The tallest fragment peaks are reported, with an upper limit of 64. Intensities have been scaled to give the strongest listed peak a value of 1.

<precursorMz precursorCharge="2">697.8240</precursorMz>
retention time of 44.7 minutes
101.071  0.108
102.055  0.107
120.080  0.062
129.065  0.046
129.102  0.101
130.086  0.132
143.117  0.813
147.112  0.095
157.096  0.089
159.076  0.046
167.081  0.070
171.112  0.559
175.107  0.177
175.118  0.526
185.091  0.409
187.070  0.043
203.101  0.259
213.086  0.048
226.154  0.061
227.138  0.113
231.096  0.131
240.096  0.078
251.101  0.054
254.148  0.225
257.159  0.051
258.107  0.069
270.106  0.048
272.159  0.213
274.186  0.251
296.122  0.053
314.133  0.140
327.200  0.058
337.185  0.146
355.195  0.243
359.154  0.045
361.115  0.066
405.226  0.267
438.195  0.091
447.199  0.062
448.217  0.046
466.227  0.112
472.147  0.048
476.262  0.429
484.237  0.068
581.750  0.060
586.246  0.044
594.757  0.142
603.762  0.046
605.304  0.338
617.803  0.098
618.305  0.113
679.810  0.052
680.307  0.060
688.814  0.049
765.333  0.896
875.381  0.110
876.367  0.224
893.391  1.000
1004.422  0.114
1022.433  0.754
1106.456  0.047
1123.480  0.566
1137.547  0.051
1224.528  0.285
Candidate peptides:
1. GLTTEQC[Carbamidomethyl]EAMVR	99%
Chemical formula: C55H95N17O21S2; Theoretical neutral mass: 1393.6330 Da; Mass error: +0.3 ppm; Bond coverage: 10 of 11; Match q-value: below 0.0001; Protein: Cytoplasmic dynein 1 heavy chain 1 (DYNC1H1, A0A671V6I0); Order not shown by the fragments: G1-L2
Ion assignments: {"101.071": "imm. Q", "102.055": "imm. E", "143.117": "a2", "171.112": "b2", "175.107": "internal TT-CO", "175.118": "y1", "185.091": "internal TT-H2O", "203.101": "internal TT", "213.086": "internal TE-H2O", "231.096": "internal TE", "240.096": "internal EQ-H2O", "254.148": "b3-H2O", "257.159": "y2-NH3", "258.107": "internal EQ", "272.159": "b3", "274.186": "y2", "355.195": "b4-H2O", "359.154": "internal TEQ", "361.115": "internal C[Carbamidomethyl]EA", "405.226": "y3", "438.195": "y7-H2O 2+", "447.199": "y7 2+", "476.262": "y4", "484.237": "b5-H2O", "603.762": "y10-H2O 2+", "605.304": "y5", "688.814": "parent-H2O 2+", "765.333": "y6", "875.381": "y7-H2O", "876.367": "y7-NH3", "893.391": "y7", "1004.422": "y8-H2O", "1022.433": "y8", "1106.456": "y9-NH3", "1123.480": "y9", "1224.528": "y10"}

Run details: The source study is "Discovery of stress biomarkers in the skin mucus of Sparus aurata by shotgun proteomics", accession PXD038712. The sample originates from Sparus aurata. Sample conditions: material: skin mucus; treatment: hypoxia. Digestion: trypsin. These spectra were measured on Q Exactive.